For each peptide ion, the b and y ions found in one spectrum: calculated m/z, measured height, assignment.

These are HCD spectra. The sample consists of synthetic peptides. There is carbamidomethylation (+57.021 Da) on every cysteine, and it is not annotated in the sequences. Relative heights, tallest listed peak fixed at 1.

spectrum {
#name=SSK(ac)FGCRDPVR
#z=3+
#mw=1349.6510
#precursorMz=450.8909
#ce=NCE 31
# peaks
503.75 (rel. int. 1.00) (y8^2)
371.24 (rel. int. 0.92) (y3)
588.80 (rel. int. 0.56) (y9^2)
430.21 (rel. int. 0.41) (y7^2)
632.32 (rel. int. 0.37) (y10^2)
175.12 (rel. int. 0.23) (y1)
175.07 (rel. int. 0.10) (b2)
345.18 (rel. int. 0.06) (b3)
321.69 (rel. int. 0.03) (y5^2)
401.70 (rel. int. 0.03) (y6^2)
486.27 (rel. int. 0.01) (y4)
}

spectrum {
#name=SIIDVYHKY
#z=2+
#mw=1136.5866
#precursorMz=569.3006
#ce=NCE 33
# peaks
201.12 (rel. int. 1.00) (b2)
937.48 (rel. int. 0.97) (y7)
824.39 (rel. int. 0.82) (y6)
447.24 (rel. int. 0.60) (y3)
469.24 (rel. int. 0.39) (y7^2)
310.18 (rel. int. 0.35) (y2)
610.30 (rel. int. 0.34) (y4)
709.37 (rel. int. 0.34) (y5)
429.23 (rel. int. 0.27) (b4)
528.30 (rel. int. 0.17) (b5)
182.08 (rel. int. 0.09) (y1)
412.70 (rel. int. 0.07) (y6^2)
314.21 (rel. int. 0.05) (b3)
355.19 (rel. int. 0.04) (y5^2)
525.78 (rel. int. 0.04) (y8^2)
691.37 (rel. int. 0.02) (b6)
956.52 (rel. int. 0.02) (b8)
828.43 (rel. int. 0.01) (b7)
}

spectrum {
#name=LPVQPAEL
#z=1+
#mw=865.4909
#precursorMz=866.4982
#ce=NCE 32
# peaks
438.27 (rel. int. 1.00) (b4)
429.23 (rel. int. 0.79) (y4)
310.21 (rel. int. 0.33) (b3)
211.14 (rel. int. 0.32) (b2)
557.29 (rel. int. 0.11) (y5)
735.40 (rel. int. 0.11) (b7)
753.41 (rel. int. 0.11) (y7)
606.36 (rel. int. 0.09) (b6)
332.18 (rel. int. 0.07) (y3)
261.14 (rel. int. 0.06) (y2)
535.32 (rel. int. 0.04) (b5)
}

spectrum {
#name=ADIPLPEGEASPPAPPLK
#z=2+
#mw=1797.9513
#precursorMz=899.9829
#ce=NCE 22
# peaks
750.41 (rel. int. 1.00) (y15^2)
1289.67 (rel. int. 0.43) (y13)
645.34 (rel. int. 0.27) (y13^2)
510.29 (rel. int. 0.16) (b5)
397.21 (rel. int. 0.11) (b4)
454.30 (rel. int. 0.10) (y4)
719.45 (rel. int. 0.10) (y7)
806.95 (rel. int. 0.08) (y16^2)
1080.52 (rel. int. 0.06) (b11)
1345.66 (rel. int. 0.06) (b14)
1063.58 (rel. int. 0.05) (y11)
1499.81 (rel. int. 0.05) (y15)
300.16 (rel. int. 0.04) (b3)
806.48 (rel. int. 0.04) (y8)
877.51 (rel. int. 0.03) (y9)
736.39 (rel. int. 0.02) (b7)
922.45 (rel. int. 0.02) (b9)
993.49 (rel. int. 0.02) (b10)
1402.76 (rel. int. 0.02) (y14)
1192.62 (rel. int. 0.01) (y12)
}

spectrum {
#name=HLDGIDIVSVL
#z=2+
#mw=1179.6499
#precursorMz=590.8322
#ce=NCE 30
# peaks
651.31 (rel. int. 1.00) (b6)
764.39 (rel. int. 0.95) (b7)
950.49 (rel. int. 0.52) (b9)
231.17 (rel. int. 0.38) (y2)
863.46 (rel. int. 0.31) (b8)
382.70 (rel. int. 0.27) (b7^2)
475.75 (rel. int. 0.14) (b9^2)
251.15 (rel. int. 0.12) (b2)
536.28 (rel. int. 0.11) (b5)
132.10 (rel. int. 0.08) (y1)
318.20 (rel. int. 0.08) (y3)
326.16 (rel. int. 0.07) (b6^2)
432.23 (rel. int. 0.06) (b8^2)
}

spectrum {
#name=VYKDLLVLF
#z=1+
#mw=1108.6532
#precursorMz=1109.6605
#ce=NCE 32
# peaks
732.43 (rel. int. 1.00) (b6)
619.34 (rel. int. 0.86) (b5)
831.50 (rel. int. 0.80) (b7)
506.26 (rel. int. 0.79) (b4)
944.58 (rel. int. 0.26) (b8)
391.23 (rel. int. 0.15) (b3)
263.14 (rel. int. 0.12) (b2)
279.17 (rel. int. 0.05) (y2)
}

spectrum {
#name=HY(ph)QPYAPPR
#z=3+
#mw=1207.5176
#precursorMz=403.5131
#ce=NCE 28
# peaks
509.15 (rel. int. 1.00) (b3)
440.26 (rel. int. 0.93) (y4)
369.22 (rel. int. 0.82) (y3)
175.12 (rel. int. 0.34) (y1)
272.17 (rel. int. 0.22) (y2)
381.10 (rel. int. 0.19) (b2)
603.32 (rel. int. 0.16) (y5)
185.12 (rel. int. 0.13) (y3^2)
769.27 (rel. int. 0.12) (b5)
606.21 (rel. int. 0.09) (b4)
255.08 (rel. int. 0.04) (b3^2)
303.61 (rel. int. 0.04) (b4^2)
350.69 (rel. int. 0.04) (y6^2)
220.63 (rel. int. 0.02) (y4^2)
700.38 (rel. int. 0.02) (y6)
}